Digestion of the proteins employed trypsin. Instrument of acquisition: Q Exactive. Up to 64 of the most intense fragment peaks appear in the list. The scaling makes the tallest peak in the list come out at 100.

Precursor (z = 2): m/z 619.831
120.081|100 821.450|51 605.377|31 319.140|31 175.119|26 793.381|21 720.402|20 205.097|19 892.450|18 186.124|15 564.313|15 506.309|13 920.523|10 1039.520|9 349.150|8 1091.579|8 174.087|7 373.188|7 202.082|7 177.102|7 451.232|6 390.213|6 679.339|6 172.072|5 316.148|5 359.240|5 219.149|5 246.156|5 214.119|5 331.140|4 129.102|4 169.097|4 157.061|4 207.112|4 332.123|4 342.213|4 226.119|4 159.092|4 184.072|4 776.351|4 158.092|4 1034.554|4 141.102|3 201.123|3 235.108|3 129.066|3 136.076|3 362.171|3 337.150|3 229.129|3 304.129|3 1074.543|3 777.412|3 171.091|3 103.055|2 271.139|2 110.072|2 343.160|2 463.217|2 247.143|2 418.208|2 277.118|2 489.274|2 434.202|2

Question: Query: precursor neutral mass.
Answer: 1237.647 Da; that is (m/z − 1.00728) times 2.

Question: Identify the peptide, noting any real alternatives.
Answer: FGNVTDVFLAR
Assignment confidence: secure, 99%

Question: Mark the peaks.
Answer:
ion	m/z
Imm-F	120.081
y1-NH3	158.092
int(GN)	172.072
y1	175.119
a2	177.102
int(NV-CO)	186.124
int(VT)	201.123
b2	205.097
int(NV)	214.119
int(VF-CO)	219.149
y2-NH3	229.129
y2	246.156
int(VF)	247.143
int(GNV)	271.139
int(VTD)	316.148
b3	319.140
y3-NH3	342.213
y3	359.240
int(DVF)	362.171
a4	390.213
b4	418.208
int(TDVF)	463.217
y4	506.309
y5	605.377
y6	720.402
y7	821.450
y8	920.523
y9	1034.554
y10	1091.579

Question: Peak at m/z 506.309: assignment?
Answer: Ion: y4. m/z: 506.309. Corresponds to the last 4 residues (FLAR), charge 1+.